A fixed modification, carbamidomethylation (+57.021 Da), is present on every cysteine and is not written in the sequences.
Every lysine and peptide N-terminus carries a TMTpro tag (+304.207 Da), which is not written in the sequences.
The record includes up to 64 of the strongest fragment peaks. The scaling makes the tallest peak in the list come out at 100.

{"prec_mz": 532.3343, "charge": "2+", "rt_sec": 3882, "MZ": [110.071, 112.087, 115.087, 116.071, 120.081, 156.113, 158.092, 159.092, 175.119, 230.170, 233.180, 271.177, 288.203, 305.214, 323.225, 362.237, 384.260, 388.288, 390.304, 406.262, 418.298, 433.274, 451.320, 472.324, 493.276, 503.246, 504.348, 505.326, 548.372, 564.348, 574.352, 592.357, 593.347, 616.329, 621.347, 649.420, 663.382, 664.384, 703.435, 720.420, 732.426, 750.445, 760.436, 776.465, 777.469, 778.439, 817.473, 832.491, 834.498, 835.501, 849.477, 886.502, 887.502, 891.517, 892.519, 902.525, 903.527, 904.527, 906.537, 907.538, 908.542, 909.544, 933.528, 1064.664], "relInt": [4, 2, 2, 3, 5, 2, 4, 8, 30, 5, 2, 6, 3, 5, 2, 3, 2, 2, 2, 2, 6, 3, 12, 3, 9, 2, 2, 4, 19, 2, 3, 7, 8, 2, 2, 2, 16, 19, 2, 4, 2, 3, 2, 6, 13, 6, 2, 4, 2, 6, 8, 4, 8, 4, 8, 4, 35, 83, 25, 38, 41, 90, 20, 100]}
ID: GMVALLR
P(correct): 90%
Lower-ranked matches: none in contention
Monoisotopic mass: 1062.6544 Da
Intensity explained: 13%
Bonds covered: 6 of 6
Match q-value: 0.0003
Protein's organism: Rattus norvegicus
Measured neutral mass: 1062.654 Da
Order taken from the database: none
What each peak is: {"175.119": "y1+", "663.382": "b4+", "493.276": "b2+", "776.465": "b5+", "271.177": "y2-NH3+", "305.214": "tag ion", "158.092": "y1-NH3+", "362.237": "b1+", "288.203": "y2+", "472.324": "y4+", "384.260": "y3-NH3+", "112.087": "immonium R-NH3", "564.348": "a3+"}

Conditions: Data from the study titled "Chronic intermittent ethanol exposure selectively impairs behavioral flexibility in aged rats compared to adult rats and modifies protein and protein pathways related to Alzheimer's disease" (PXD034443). Sample species: Rattus norvegicus. The sample: material: hippocampus; time: young adult (8 weeks old at start); tmt mix: ethanol gavage and water gavage rats; fraction: 17. Digestion protease: trypsin. Analysis was carried out on Q Exactive HF.